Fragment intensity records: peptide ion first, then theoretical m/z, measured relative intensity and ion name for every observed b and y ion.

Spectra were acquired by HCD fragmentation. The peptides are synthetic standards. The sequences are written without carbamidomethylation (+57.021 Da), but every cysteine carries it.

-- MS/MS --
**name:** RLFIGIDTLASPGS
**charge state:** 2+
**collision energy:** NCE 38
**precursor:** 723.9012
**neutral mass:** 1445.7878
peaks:
260.12 = 1000 = y3
815.48 = 375 = b7
916.53 = 185 = b8
1187.68 = 149 = b11
347.16 = 148 = y4
1100.65 = 103 = b10
1029.61 = 89 = b9
587.37 = 75 = b5
700.45 = 74 = b6
458.77 = 54 = b8++
530.34 = 48 = b4
163.07 = 35 = y2
417.26 = 30 = b3
270.19 = 19 = b2
408.24 = 13 = b7++
106.05 = 12 = y1

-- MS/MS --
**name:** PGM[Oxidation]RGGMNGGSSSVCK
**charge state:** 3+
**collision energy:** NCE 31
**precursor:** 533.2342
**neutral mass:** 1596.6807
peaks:
750.82 = 1000 = y15++
781.35 = 877 = y8
307.14 = 858 = y2
409.18 = 637 = b8++
580.28 = 591 = y5
724.33 = 391 = y7
667.31 = 373 = y6
147.11 = 367 = y1
722.31 = 291 = y14++
703.30 = 253 = b7
352.15 = 216 = b7++
466.20 = 205 = b10++
596.75 = 191 = b13++
155.08 = 157 = b2
895.39 = 153 = y9
406.21 = 132 = y3
509.71 = 122 = b11++
437.69 = 117 = b9++
286.63 = 106 = b6++

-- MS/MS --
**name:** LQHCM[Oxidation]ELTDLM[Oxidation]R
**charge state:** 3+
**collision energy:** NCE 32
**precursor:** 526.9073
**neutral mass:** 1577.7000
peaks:
651.31 = 1000 = y5
815.32 = 489 = b6
550.27 = 461 = y4
408.16 = 435 = b6++
435.24 = 365 = y3
175.12 = 177 = y1
343.64 = 131 = b5++
764.40 = 130 = y6
379.21 = 123 = b3
686.27 = 108 = b5
322.15 = 100 = y2
242.15 = 90 = b2
539.24 = 88 = b4
464.70 = 62 = b7++
326.16 = 57 = y5++
928.40 = 50 = b7
669.29 = 46 = y10++
893.44 = 39 = y7
515.23 = 36 = b8++
270.12 = 22 = b4++
733.32 = 16 = y11++
275.64 = 16 = y4++
629.28 = 15 = b10++
218.12 = 15 = y3++
382.70 = 9 = y6++
1144.48 = 8 = b9

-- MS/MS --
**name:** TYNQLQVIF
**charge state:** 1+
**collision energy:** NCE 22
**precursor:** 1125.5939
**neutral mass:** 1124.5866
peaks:
847.43 = 1000 = b7
960.51 = 502 = b8
748.36 = 330 = b6
620.30 = 209 = b5

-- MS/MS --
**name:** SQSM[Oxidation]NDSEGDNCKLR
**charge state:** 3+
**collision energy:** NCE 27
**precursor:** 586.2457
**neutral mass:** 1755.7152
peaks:
771.32 = 1000 = y13++
216.10 = 250 = b2
654.29 = 155 = y11++
727.80 = 149 = y12++
539.75 = 60 = y9++
597.26 = 57 = y10++
431.71 = 41 = y7++
862.42 = 41 = y7
690.37 = 22 = y5
345.69 = 20 = y5++
303.13 = 20 = b3
496.23 = 18 = y8++
175.12 = 16 = y1
288.20 = 16 = y2
1078.49 = 16 = y9
991.46 = 13 = y8
1307.56 = 13 = y11
576.33 = 7 = y4
416.30 = 7 = y3
450.17 = 4 = b4

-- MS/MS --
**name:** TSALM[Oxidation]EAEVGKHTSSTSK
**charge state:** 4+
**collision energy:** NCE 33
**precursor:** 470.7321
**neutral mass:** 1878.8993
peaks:
516.28 = 1000 = y10++
747.36 = 948 = y7
680.84 = 909 = y13++
610.30 = 832 = y6
616.32 = 815 = y12++
754.36 = 789 = y14++
580.80 = 739 = y11++
466.74 = 639 = y9++
189.09 = 624 = b2
932.48 = 550 = y9
147.11 = 527 = y1
374.19 = 508 = y7++
509.26 = 419 = y5
234.14 = 360 = y2
373.21 = 358 = b4
649.29 = 309 = b6
520.24 = 273 = b5
260.12 = 260 = b3
503.24 = 246 = y14+++
422.22 = 206 = y4
335.19 = 204 = y3
1031.55 = 199 = y10
540.93 = 196 = y15+++
810.90 = 145 = y15++
438.23 = 125 = y8++
1231.63 = 83 = y12
875.46 = 49 = y8
1160.59 = 46 = y11
411.21 = 45 = y12+++
344.52 = 39 = y10+++
305.66 = 39 = y6++
567.28 = 38 = b11++
686.33 = 35 = b13++

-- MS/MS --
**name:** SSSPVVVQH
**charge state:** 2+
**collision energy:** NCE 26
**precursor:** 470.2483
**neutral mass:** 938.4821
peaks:
156.08 = 1000 = y1
339.70 = 903 = y6++
678.39 = 636 = y6
383.22 = 334 = y7++
482.27 = 300 = y4
784.42 = 214 = b8
581.34 = 109 = y5
175.07 = 72 = b2
284.14 = 71 = y2
262.10 = 26 = b3

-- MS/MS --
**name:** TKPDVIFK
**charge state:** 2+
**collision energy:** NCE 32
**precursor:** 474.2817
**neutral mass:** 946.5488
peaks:
718.41 = 1000 = y6
147.11 = 195 = y1
230.15 = 193 = b2
294.18 = 147 = y2
359.71 = 114 = y6++
407.27 = 97 = y3
506.33 = 87 = y4
621.36 = 45 = y5
423.76 = 37 = y7++

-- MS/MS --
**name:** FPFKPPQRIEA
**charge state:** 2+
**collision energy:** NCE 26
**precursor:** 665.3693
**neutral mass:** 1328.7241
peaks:
810.45 = 1000 = y7
520.29 = 240 = b4
617.34 = 233 = b5
591.84 = 168 = y10++
245.13 = 133 = b2
392.20 = 122 = b3
938.54 = 84 = y8
1085.61 = 83 = y9
469.77 = 64 = y8++
405.73 = 44 = y7++
714.40 = 33 = b6
543.31 = 33 = y9++

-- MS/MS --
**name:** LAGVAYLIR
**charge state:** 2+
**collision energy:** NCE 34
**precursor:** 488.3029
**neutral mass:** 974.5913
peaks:
791.48 = 1000 = y7
635.39 = 689 = y5
185.13 = 419 = b2
862.51 = 401 = y8
175.12 = 387 = y1
242.15 = 363 = b3
564.35 = 202 = y4
734.46 = 119 = y6
341.22 = 100 = b4
401.29 = 79 = y3
288.20 = 61 = y2
575.32 = 55 = b6

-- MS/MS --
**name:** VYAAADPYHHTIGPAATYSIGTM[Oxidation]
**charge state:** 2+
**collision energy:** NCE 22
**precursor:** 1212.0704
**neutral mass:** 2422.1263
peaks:
1050.51 = 1000 = b20++
916.94 = 882 = y17++
1084.50 = 685 = y11
524.24 = 498 = y5
1339.64 = 447 = b12
1079.02 = 436 = b21++
591.28 = 419 = b6
1129.55 = 354 = b22++
437.21 = 349 = y4
687.30 = 165 = y6
1081.00 = 155 = y21++
993.97 = 149 = b19++
1027.48 = 147 = y10
324.12 = 143 = y3
988.45 = 142 = b9
788.35 = 112 = y7

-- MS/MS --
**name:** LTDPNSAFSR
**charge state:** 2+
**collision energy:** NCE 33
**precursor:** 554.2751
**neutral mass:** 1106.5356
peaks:
778.38 = 1000 = y7
389.70 = 387 = y7++
893.41 = 328 = y8
681.33 = 146 = y6
567.29 = 145 = y5
215.14 = 131 = b2
994.46 = 123 = y9
409.22 = 82 = y3
480.26 = 75 = y4
447.21 = 69 = y8++
330.17 = 48 = b3
262.15 = 39 = y2
175.12 = 29 = y1
497.73 = 20 = y9++
341.17 = 3 = y6++
699.33 = 2 = b7
427.22 = 2 = b4
541.26 = 2 = b5
628.29 = 1 = b6

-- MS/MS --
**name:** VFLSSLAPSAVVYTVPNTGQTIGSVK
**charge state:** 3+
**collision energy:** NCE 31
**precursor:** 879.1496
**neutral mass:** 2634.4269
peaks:
1101.59 = 1000 = y11
551.30 = 376 = y11++
247.14 = 244 = b2
718.41 = 132 = b7
1072.60 = 92 = b11
789.45 = 84 = y8
360.23 = 83 = b3
390.23 = 82 = y4
890.49 = 81 = y9
1464.77 = 75 = y14
651.36 = 66 = y13++
973.54 = 65 = b10
1171.67 = 63 = b12
1301.71 = 61 = y13
1004.54 = 61 = y10
1200.66 = 59 = y12
647.38 = 56 = b6
604.37 = 47 = y6
147.11 = 41 = y1
732.43 = 41 = y7
447.26 = 41 = b4
503.32 = 35 = y5
534.29 = 29 = b5
600.83 = 26 = y12++
902.50 = 18 = b9
333.21 = 18 = y3
246.18 = 17 = y2
1563.84 = 17 = y15
395.23 = 14 = y8++

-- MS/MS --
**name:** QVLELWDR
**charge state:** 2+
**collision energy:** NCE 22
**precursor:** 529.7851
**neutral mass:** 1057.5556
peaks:
589.31 = 1000 = y4
831.44 = 969 = y6
476.23 = 852 = y3
718.35 = 630 = y5
228.13 = 434 = b2
416.22 = 353 = y6++
290.15 = 256 = y2
175.12 = 113 = y1
341.22 = 95 = b3
470.26 = 58 = b4
930.50 = 50 = y7
359.68 = 36 = y5++
583.34 = 32 = b5
295.16 = 16 = y4++
465.76 = 13 = y7++
884.45 = 9 = b7
769.42 = 6 = b6